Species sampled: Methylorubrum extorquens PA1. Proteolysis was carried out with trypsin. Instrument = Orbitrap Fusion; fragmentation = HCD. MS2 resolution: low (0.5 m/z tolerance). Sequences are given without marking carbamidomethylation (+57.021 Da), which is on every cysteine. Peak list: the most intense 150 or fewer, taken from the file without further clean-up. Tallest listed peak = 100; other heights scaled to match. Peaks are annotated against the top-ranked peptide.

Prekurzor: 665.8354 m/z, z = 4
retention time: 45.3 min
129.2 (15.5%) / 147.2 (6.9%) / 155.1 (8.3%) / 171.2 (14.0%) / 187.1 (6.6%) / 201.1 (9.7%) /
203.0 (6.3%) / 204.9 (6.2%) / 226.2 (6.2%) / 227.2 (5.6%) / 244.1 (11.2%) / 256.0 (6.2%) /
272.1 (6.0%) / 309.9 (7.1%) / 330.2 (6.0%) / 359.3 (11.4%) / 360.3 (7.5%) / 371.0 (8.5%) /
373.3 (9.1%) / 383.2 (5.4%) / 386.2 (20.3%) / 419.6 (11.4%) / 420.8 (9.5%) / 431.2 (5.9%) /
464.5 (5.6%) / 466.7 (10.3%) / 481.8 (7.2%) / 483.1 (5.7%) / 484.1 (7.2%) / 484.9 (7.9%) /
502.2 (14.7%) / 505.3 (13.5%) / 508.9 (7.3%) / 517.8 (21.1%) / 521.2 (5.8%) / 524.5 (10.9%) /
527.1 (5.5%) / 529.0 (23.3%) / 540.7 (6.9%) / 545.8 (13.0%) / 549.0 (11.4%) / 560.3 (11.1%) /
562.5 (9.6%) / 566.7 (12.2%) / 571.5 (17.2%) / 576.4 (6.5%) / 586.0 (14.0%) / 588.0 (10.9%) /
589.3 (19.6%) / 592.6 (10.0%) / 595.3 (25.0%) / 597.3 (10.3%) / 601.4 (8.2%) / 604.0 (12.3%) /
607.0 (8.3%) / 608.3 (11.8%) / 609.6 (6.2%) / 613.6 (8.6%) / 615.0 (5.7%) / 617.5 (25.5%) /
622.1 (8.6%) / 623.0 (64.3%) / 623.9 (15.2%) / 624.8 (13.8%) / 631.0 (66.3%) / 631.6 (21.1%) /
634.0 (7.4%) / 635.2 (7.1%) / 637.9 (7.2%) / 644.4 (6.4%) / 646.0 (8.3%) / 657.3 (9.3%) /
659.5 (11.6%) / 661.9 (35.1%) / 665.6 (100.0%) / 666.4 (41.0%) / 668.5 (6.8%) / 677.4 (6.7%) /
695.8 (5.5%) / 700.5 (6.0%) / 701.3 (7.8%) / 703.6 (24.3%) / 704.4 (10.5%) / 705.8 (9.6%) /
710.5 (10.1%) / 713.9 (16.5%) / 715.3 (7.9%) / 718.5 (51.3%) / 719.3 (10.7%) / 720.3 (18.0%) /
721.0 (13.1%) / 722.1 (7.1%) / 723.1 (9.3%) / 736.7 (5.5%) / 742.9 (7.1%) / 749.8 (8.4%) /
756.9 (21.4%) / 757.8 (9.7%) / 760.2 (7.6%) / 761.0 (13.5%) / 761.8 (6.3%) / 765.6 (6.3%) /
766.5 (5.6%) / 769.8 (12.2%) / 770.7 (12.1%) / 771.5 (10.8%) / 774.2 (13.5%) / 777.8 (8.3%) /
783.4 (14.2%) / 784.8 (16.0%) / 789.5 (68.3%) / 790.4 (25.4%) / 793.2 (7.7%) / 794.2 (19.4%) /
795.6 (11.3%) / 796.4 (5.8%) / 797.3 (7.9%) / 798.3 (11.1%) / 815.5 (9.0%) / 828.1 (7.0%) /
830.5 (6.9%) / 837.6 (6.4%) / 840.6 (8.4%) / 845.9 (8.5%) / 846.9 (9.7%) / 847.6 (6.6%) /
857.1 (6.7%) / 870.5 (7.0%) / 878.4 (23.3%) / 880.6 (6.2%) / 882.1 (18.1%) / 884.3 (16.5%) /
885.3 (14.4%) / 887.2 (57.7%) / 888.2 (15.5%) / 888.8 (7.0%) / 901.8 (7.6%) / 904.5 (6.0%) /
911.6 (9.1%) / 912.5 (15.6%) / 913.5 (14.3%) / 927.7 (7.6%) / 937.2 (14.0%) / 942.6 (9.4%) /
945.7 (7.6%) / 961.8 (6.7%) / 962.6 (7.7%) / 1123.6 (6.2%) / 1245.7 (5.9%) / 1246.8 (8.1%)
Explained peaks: 373.3 (y3) | 502.2 (y4) | 617.5 (y5) | 718.5 (y6) | 789.5 (y7) | 945.7 (y9) | 623.0 (b11 2+) | 765.6 (b14 2+) | 794.2 (b15 2+) | 887.2 (b17 2+) | 790.4 (y7 13C)
Putative peptide: AYRKPGTLELDPTSGEGVATDETPR
P(correct): 99%
Next best: nothing close
Intensity explained: 18%; Bonds covered: 10 of 24; From protein: PRC-barrel domain-containing protein (BK022_22635, A0A1S1P1B0); Residues: 10-34; Measured neutral mass: 2659.312 Da